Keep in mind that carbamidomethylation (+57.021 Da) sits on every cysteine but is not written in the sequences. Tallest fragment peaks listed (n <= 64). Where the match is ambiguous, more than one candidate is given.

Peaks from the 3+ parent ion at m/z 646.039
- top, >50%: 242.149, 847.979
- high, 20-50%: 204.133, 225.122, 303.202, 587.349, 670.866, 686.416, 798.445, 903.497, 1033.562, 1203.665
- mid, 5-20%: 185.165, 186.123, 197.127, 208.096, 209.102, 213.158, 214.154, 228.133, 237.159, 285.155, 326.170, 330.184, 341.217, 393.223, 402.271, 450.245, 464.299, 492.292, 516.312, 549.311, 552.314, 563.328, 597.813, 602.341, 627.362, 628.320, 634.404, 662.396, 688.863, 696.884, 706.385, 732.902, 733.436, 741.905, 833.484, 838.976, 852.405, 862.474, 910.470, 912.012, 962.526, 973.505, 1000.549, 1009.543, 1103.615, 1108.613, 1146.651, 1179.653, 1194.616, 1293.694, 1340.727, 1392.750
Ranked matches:
  LQVIAAHGIAEFVANVVGK (firm)
Calculated mass: 1935.0942 Da; Intensity explained: 76%; Bond coverage: 17 of 18; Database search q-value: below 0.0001; Order taken from the database: G18-K19
Ion assignments:
mz,ion
185.165,internal-VI-CO
186.123,y2-H2O
204.133,y2
209.102,internal-AH
213.158,internal-VI
214.154,a2
225.122,b2-NH3
228.133,internal-QV
242.149,b2
285.155,internal-VAN
303.202,y3
341.217,b3
393.223,internal-IAAH
402.271,y4
516.312,y5
552.314,b11^2+
587.349,y6
602.341,y12^2+
670.866,y13^2+
686.416,y7
706.385,y14^2+
732.902,y15-H2O^2+
733.436,b7
741.905,y15^2+
798.445,y16^2+
833.484,y8
838.976,y17-H2O^2+
847.979,y17^2+
903.497,y18-NH3^2+
912.012,y18^2+
962.526,y9
1033.562,y10
1103.615,b11
1146.651,y11
1203.665,y12
1340.727,y13

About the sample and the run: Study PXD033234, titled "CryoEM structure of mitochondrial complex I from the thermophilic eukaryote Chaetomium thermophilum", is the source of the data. The sample derives from Thermochaetoides thermophila. Experimental condition: material: purified mitochondrial complex I. The protease here was trypsin. Recorded with HCD fragmentation (instrument: Orbitrap Fusion Lumos).